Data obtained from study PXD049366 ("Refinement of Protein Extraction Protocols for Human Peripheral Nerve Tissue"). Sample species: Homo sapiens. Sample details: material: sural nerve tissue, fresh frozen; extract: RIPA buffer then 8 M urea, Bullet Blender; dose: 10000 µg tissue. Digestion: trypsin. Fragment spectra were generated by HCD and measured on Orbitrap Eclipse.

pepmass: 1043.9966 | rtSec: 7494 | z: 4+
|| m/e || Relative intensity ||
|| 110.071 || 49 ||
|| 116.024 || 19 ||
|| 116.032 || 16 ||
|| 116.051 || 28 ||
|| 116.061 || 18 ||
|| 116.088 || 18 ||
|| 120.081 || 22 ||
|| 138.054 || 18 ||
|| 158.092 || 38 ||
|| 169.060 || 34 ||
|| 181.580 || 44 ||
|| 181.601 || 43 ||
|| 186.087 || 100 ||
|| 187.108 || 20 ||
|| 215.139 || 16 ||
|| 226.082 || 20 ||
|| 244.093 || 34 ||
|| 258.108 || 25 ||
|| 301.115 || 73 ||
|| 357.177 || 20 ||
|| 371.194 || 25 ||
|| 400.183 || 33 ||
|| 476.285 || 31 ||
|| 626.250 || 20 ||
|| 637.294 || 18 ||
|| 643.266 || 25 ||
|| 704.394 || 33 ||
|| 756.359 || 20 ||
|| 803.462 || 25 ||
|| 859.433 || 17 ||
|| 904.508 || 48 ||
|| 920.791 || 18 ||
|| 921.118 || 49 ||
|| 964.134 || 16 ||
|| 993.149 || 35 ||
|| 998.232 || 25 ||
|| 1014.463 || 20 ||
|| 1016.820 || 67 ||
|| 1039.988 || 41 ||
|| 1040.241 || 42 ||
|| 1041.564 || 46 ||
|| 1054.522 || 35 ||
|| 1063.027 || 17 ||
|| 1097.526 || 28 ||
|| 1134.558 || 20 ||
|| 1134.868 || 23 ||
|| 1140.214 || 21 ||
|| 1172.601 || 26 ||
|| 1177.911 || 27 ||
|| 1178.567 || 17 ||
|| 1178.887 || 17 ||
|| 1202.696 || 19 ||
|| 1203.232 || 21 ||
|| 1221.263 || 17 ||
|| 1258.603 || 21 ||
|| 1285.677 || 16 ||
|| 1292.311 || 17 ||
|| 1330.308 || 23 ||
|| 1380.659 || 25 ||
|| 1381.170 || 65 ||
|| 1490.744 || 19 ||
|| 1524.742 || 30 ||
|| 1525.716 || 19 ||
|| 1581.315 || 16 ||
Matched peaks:
476.285 → y(4)
704.394 → y(6) +VE
803.462 → y(7) +V
904.508 → y(8) +T
1041.564 → y(9) +H
1172.601 → y(10) +M
1285.677 → y(11) +L
1380.659 → y(24) 2+
920.791 → y(24) 3+
1258.603 → y(33) 3+
186.087 → b(2) +NA
301.115 → b(3) +D
400.183 → b(4) +V
643.266 → b(6) +NE
756.359 → b(7) +L
169.060 → b(2)-NH3
626.250 → b(6)-NH3
158.092 → a(2)
357.177 → int NEL
371.194 → int ELQ
637.294 → int PDSTHV
110.071 → imm H
120.081 → imm F
921.118 → y(24) 3+ isotope
1381.170 → y(24) 2+ isotope
Proposed peptide: NADVNELQEIASEPDSTHVYNVAEFDLMHTVVESLTR
Assignment confidence: probable, 90%
Modifications: none
Molecular formula: C179H278N48O65S
Explained intensity: 48%
Bonds covered: 13 of 36
From protein: Collagen alpha-1(XIV) chain (COL14A1, Q05707)
Residues: 296-332
Species: Homo sapiens
Measured neutral mass: 4171.957 Da
Order not fixed by the main ion series: N1-A2, N5-E6, Q8-E13, P14-D26, V32-E33, S34-R37